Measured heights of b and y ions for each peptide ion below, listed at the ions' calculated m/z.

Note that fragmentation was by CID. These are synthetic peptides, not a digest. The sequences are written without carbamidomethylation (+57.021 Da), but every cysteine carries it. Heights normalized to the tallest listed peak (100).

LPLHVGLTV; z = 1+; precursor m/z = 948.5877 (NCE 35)
[332.218, 5] [y3],
[461.287, 17] [b4],
[488.308, 3] [y5],
[560.355, 55] [b5],
[617.377, 25] [b6],
[625.367, 71] [y6],
[730.461, 100] [b7],
[738.451, 12] [y7],
[831.509, 63] [b8],
[835.504, 10] [y8]

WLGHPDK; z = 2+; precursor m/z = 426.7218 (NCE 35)
[147.113, 3] [y1],
[300.171, 25] [b2],
[357.192, 2] [b3],
[359.193, 16] [y3],
[494.251, 11] [b4],
[496.251, 2] [y4],
[553.273, 100] [y5],
[666.357, 14] [y6],
[706.331, 8] [b6]

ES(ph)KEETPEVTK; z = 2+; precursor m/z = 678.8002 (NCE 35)
[248.160, 14] [y2],
[347.229, 23] [y3],
[476.271, 7] [y4],
[530.780, 21] [y9++],
[554.186, 2] [b4],
[555.224, 10] [b9++],
[573.324, 100] [y5],
[605.747, 6] [b10++],
[614.279, 21] [y10++],
[674.372, 7] [y6],
[784.276, 15] [b6],
[803.415, 21] [y7],
[881.329, 2] [b7],
[932.457, 28] [y8],
[1010.371, 1] [b8],
[1060.552, 1] [y9],
[1109.440, 4] [b9],
[1210.488, 4] [b10]

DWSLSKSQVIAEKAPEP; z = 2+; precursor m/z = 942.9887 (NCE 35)
[302.114, 1] [b2],
[342.166, 9] [y3],
[389.146, 2] [b3],
[413.203, 6] [y4],
[541.298, 8] [y5],
[589.262, 2] [b5],
[608.322, 1] [b11++],
[670.341, 5] [y6],
[672.843, 1] [b12++],
[692.378, 2] [y13++],
[717.357, 1] [b6],
[736.891, 1] [b13++],
[741.378, 11] [y7],
[748.920, 2] [y14++],
[772.409, 17] [b14++],
[792.436, 5] [y15++],
[804.389, 2] [b7],
[820.936, 6] [b15++],
[854.462, 8] [y8],
[885.457, 100] [b16++],
[932.447, 2] [b8],
[953.530, 1] [y9],
[1031.516, 7] [b9],
[1081.589, 1] [y10],
[1144.600, 11] [b10],
[1168.621, 6] [y11],
[1215.637, 6] [b11],
[1296.716, 2] [y12],
[1344.679, 11] [b12],
[1383.748, 3] [y13],
[1472.774, 10] [b13],
[1543.812, 22] [b14]

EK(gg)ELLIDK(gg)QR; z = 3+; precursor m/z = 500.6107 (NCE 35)
[175.119, 12] [y1],
[273.161, 45] [y3++],
[303.178, 34] [y2],
[330.675, 31] [y4++],
[364.203, 3] [b5++],
[372.188, 2] [b2],
[387.217, 84] [y5++],
[420.745, 4] [b6++],
[443.759, 10] [y6++],
[478.258, 2] [b7++],
[545.315, 26] [y3],
[564.822, 4] [y8++],
[599.327, 14] [b8++],
[614.314, 3] [b4],
[660.342, 100] [y4],
[663.357, 5] [b9++],
[685.891, 2] [y9++],
[727.398, 33] [b5],
[773.426, 34] [y5],
[840.483, 4] [b6],
[886.510, 1] [y6],
[955.509, 2] [b7]

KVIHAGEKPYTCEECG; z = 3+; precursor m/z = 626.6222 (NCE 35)
[236.070, 12] [y2],
[365.113, 2] [y3],
[368.211, 1] [b7++],
[432.259, 7] [b8++],
[478.314, 2] [b4],
[549.351, 2] [b5],
[562.317, 10] [b10++],
[612.840, 5] [b11++],
[654.186, 2] [y5],
[692.856, 11] [b12++],
[700.776, 1] [y12++],
[735.415, 2] [b7],
[755.233, 2] [y6],
[757.377, 35] [b13++],
[821.898, 100] [b14++],
[875.382, 7] [y15++],
[901.914, 9] [b15++],
[1015.350, 3] [y8]

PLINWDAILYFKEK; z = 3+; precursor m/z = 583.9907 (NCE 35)
[211.144, 9] [b2],
[276.155, 3] [y2],
[324.228, 9] [b3],
[357.695, 4] [y5++],
[404.250, 3] [y3],
[414.237, 12] [y6++],
[438.271, 5] [b4],
[470.779, 13] [y7++],
[506.297, 18] [y8++],
[551.319, 24] [y4],
[563.811, 10] [y9++],
[624.350, 3] [b5],
[656.850, 5] [y10++],
[713.872, 8] [y11++],
[714.382, 47] [y5],
[739.377, 12] [b6],
[770.414, 100] [y12++],
[802.430, 7] [b13++],
[810.414, 23] [b7],
[826.956, 10] [y13++],
[827.466, 49] [y6],
[923.499, 18] [b8],
[940.550, 5] [y7],
[1011.587, 2] [y8],
[1036.583, 4] [b9]

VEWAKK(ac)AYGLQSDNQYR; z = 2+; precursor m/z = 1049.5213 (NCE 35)
[338.182, 6] [y2],
[415.198, 14] [b3],
[486.235, 15] [b4],
[509.771, 3] [b8++],
[512.246, 3] [y8++],
[540.757, 4] [y9++],
[580.284, 58] [y4],
[614.330, 7] [b5],
[622.289, 2] [y10++],
[657.807, 4] [y11++],
[695.311, 6] [y5],
[702.370, 2] [b12++],
[742.860, 2] [y12++],
[759.883, 6] [b13++],
[782.343, 31] [y6],
[784.435, 28] [b6],
[806.908, 12] [y13++],
[842.426, 23] [y14++],
[855.472, 33] [b7],
[910.401, 32] [y7],
[935.466, 47] [y15++],
[999.987, 14] [y16++],
[1018.536, 36] [b8],
[1023.485, 12] [y8],
[1075.557, 3] [b9],
[1080.507, 85] [y9],
[1188.641, 20] [b10],
[1243.570, 76] [y10],
[1314.607, 100] [y11],
[1316.700, 15] [b11],
[1403.732, 3] [b12],
[1484.713, 90] [y12],
[1518.759, 37] [b13],
[1612.808, 13] [y13],
[1632.802, 2] [b14],
[1683.845, 5] [y14],
[1760.860, 6] [b15],
[1923.924, 8] [b16]

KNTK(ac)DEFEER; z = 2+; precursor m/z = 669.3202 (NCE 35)
[243.145, 7] [b2],
[304.162, 24] [y2],
[344.193, 3] [b3],
[355.161, 1] [y5++],
[412.675, 1] [y6++],
[433.204, 12] [y3],
[453.222, 3] [b7++],
[497.727, 8] [y7++],
[514.298, 5] [b4],
[548.251, 7] [y8++],
[580.273, 33] [y4],
[582.264, 1] [b9++],
[605.273, 17] [y9++],
[629.325, 47] [b5],
[709.315, 64] [y5],
[758.368, 10] [b6],
[824.342, 55] [y6],
[905.436, 7] [b7],
[994.448, 32] [y7],
[1034.479, 22] [b8],
[1095.495, 59] [y8],
[1163.521, 22] [b9],
[1209.538, 100] [y9]